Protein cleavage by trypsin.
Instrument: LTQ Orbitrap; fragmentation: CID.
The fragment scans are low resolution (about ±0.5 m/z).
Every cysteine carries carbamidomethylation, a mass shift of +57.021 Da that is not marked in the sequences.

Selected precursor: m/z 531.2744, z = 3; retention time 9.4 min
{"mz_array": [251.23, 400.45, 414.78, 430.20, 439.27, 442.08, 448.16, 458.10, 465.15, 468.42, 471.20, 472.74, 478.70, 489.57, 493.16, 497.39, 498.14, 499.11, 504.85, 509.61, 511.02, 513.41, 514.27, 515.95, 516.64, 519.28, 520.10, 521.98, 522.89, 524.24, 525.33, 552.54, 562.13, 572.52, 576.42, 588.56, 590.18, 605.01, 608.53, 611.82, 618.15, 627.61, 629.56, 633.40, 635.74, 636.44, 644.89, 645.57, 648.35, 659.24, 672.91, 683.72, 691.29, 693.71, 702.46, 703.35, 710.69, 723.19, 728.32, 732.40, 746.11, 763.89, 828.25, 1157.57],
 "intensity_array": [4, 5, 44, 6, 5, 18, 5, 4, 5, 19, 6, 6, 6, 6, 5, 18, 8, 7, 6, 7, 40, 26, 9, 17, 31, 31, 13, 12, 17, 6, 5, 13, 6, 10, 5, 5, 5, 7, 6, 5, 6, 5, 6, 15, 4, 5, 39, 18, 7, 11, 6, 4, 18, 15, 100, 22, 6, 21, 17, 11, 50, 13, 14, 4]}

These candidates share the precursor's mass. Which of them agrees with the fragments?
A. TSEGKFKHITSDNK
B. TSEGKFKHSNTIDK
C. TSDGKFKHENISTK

C

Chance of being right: 99%
What each peak is: 448.16 -> y4 | 691.29 -> y6 | 828.25 -> y7 | 414.78 -> y7^2 | 478.70 -> y8^2 | 552.54 -> y9^2 | 644.89 -> y11^2 | 702.46 -> y12^2 | 746.11 -> y13^2 | 515.95 -> b9^2 | 629.56 -> b11^2 | 672.91 -> b12^2 | 723.19 -> b13^2 | 471.20 -> b5-H2O | 693.71 -> y12-H2O^2 or y12-NH3^2